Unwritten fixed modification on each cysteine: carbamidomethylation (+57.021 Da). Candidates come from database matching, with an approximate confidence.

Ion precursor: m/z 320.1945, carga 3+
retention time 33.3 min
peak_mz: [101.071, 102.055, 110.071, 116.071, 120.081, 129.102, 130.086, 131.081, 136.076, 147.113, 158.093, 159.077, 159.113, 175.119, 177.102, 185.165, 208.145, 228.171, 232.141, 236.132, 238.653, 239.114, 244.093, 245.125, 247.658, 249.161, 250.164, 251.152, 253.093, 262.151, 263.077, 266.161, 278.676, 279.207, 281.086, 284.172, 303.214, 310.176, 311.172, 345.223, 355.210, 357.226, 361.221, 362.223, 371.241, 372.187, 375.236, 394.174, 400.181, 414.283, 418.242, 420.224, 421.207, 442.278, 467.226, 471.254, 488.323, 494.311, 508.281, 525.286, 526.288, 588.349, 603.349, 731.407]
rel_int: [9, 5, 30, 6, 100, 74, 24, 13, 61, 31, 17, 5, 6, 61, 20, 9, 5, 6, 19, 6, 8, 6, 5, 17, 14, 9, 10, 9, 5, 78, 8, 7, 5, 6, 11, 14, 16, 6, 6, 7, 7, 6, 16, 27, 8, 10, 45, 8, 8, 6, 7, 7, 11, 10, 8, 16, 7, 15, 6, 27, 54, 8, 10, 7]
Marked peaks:
175.12,y1 +R
262.15,y2 +S
375.24,y3 +I
488.32,y4 +L
603.35,y5 +D
731.41,y6 +Q
228.17,b2 +VK
471.25,b4 +QD
236.13,b4²⁺
158.09,y1-NH3
245.13,y2-NH3
357.23,y3-H2O
372.19,int. KQD
101.07,immonium Q
ID: VKQDLISR, confident
Mods: none; Chemical formula: C41H75N13O13; Theoretical neutral mass: 957.5607 Da; Matched intensity: 27%; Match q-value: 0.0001; Species: Bombyx mori; Measured neutral mass: 957.562 Da; Order not shown by the fragments: V1-K2

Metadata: The sample was sourced from Bombyx mori. Sample conditions: material: whole animal; time: egg, freshly laid (white); stage: egg. Proteins were digested with trypsin. Acquired on Orbitrap Exploris 480 with HCD.